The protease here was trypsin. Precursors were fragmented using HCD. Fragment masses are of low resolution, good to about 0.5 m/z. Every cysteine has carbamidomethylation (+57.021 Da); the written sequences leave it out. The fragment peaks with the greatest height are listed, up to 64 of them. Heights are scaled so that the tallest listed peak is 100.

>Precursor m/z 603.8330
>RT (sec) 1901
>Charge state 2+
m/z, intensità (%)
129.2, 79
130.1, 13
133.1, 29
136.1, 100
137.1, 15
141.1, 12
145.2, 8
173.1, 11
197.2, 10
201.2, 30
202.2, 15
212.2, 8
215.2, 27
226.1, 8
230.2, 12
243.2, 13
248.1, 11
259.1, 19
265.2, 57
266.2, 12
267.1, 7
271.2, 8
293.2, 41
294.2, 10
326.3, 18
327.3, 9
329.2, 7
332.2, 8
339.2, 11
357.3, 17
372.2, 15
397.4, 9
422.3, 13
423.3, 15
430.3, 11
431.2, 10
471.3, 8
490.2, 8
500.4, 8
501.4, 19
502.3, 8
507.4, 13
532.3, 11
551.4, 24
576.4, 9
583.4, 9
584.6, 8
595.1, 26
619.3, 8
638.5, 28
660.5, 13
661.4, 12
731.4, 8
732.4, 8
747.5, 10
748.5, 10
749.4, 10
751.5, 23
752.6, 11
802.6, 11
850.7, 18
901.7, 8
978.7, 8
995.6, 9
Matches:
1) EVQVLHATGPR, probability 0.99
Modifications: none; Elemental formula: C52H87N17O16; Theoretical neutral mass: 1205.6517 Da; From protein: UDP-N-acetylglucosamine--N-acetylmuramyl-(pentapeptide) pyrophosphoryl-undecaprenol N-acetylglucosamine transferase (murG, Q9RWP0); Measured neutral mass: 1205.651 Da; Order taken from the database: E1-V2, T8-R11
Annotation: 201.2 -> a2+ | 212.2 -> b2-NH3+ | 339.2 -> b3-H2O+ | 357.3 -> b3+ | 430.3 -> y4+ | 501.4 -> y5+ | 502.3 -> y5+ M+1 | 551.4 -> b5-H2O+ | 595.1 -> p-H2O++ | 638.5 -> y6+ | 751.5 -> y7+ | 752.6 -> y7+ M+1 | 850.7 -> y8+ | 978.7 -> y9+